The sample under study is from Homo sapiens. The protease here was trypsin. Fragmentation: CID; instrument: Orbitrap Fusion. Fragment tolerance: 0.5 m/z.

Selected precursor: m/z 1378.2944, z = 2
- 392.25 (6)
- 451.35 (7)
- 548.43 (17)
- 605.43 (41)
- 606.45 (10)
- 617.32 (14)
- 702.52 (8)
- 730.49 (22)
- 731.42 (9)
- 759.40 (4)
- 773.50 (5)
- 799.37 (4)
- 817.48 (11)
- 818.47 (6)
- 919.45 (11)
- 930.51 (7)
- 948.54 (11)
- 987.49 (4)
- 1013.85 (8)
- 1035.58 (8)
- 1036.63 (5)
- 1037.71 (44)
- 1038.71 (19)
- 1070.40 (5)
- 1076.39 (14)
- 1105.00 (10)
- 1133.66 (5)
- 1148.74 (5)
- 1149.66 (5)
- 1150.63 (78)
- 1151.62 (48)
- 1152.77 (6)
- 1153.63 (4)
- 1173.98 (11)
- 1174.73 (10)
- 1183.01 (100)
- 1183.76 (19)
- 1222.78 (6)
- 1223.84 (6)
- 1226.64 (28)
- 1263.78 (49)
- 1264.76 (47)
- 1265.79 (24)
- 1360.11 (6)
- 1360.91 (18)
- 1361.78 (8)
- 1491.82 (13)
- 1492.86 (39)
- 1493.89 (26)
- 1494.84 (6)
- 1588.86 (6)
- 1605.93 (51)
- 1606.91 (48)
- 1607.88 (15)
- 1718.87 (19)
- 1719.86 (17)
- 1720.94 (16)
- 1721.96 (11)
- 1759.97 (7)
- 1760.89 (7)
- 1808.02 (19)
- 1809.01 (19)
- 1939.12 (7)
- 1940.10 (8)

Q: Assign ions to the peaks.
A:
451.35,y1
548.43,y2
605.43,y3
1037.71,y4
1492.86,y8
1605.93,y9
1808.02,y11
1939.12,y12
1013.85,y13 2+
1070.40,y14 2+
1183.01,y16 2+
392.25,b1
617.32,b3
730.49,b4
817.48,b5
948.54,b6
1035.58,b7
1263.78,b9
1491.82,b11
1718.87,b13
1076.39,b14 2+
1360.91,y7-NH3
799.37,b5-H2O
930.51,b6-H2O
702.52,a4
1150.63,y5 or b8
606.45,y3 iso1
731.42,b4 iso1
818.47,b5 iso1
1036.63,b7 iso1
1038.71,y4 iso1
1493.89,y8 iso1
1606.91,y9 iso1
1719.86,b13 iso1
1809.01,y11 iso1
1940.10,y12 iso1

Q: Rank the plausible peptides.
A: (tmtpro)-SPQISMSDIDLNLK(tmtpro)GPK(tmtpro)
Estimated confidence: almost certain, 98%
Alternative assignments: n/a

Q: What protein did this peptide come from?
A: Neuroblast differentiation-associated protein AHNAK (AHNAK, Q09666), residues 4516 to 4532.

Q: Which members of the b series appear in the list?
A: b1, b3, b4, b5, b6, b7, b9, b11, b13 and b14.

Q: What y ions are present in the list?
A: y1, y2, y3, y4, y8, y9, y11, y12, y13, y14 and y16.